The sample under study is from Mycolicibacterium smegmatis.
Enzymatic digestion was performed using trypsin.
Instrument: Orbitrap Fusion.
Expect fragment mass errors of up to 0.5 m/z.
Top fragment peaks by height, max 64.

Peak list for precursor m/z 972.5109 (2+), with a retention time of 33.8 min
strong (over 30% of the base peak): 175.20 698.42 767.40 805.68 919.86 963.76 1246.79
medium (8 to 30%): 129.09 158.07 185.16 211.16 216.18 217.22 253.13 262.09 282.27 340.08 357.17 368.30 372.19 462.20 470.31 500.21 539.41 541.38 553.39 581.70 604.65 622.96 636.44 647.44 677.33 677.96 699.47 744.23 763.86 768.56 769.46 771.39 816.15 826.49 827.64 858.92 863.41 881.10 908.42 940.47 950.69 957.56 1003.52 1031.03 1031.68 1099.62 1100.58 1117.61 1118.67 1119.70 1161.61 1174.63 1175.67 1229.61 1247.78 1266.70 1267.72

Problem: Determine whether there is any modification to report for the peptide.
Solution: No modifications to list.

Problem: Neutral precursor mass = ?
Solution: By the relation M = (m/z − 1.00728) × 2, M is 1943.007 Da.

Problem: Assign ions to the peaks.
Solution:
175.20 → y1
185.16 → b2
262.09 → y2
462.20 → y4
470.31 → b4
677.33 → y6
698.42 → b6
699.47 → b6 isotope
816.15 → y15++
826.49 → b7
827.64 → b7 isotope
957.56 → y9-NH3
963.76 → p-H2O++
1031.68 → y10
1100.58 → y11-H2O
1118.67 → y11
1119.70 → y11 isotope
1229.61 → y12-NH3
1246.79 → y12
1247.78 → y12 isotope
1267.72 → b12

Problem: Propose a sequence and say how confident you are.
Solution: IAERLDQSGPTVSQTVSR
Posterior probability: 0.99

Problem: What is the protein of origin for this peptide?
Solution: Iron-dependent repressor IdeR (ideR, I7G7B5), residues 30 to 47.

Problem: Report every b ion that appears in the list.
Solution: b2, b4, b6, b7 and b12.